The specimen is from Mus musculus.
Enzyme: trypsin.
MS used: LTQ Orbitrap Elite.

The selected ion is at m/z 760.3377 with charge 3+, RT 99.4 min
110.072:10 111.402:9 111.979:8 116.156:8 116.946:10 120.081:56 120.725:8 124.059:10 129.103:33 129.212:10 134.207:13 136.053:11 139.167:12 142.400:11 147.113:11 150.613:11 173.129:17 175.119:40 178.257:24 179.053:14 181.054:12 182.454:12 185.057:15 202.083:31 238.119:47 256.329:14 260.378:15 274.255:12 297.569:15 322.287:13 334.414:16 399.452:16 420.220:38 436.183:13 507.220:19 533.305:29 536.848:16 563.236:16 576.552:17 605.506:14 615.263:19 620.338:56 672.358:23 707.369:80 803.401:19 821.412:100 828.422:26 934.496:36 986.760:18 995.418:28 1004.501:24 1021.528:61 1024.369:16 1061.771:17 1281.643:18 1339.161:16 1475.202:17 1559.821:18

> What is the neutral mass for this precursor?
2277.991 Da, the result of (m/z minus 1.00728) times 3.

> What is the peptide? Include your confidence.
GVS(ph)GDREENSFSLNSSISSAR
Reliability: 98%
Next best: -

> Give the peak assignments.
| m/z | ion |
|---|---|
| 175.12 | y1 |
| 420.22 | y4 |
| 533.31 | y5 |
| 620.34 | y6 |
| 707.37 | y7 |
| 821.41 | y8 |
| 934.50 | y9 |
| 1021.53 | y10 |
| 1024.37 | b9 |
| 803.40 | y8-H2O |
| 1004.50 | y10-NH3 |
| 507.22 | b10-H3PO4^2 |
| 129.10 | a2 |
| 202.08 | int NS |
| 436.18 | int NSFS |
| 120.08 | Imm-F |

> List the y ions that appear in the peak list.
y1, y4, y5, y6, y7, y8, y9 and y10.

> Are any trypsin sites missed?
Yes, 1: after R6.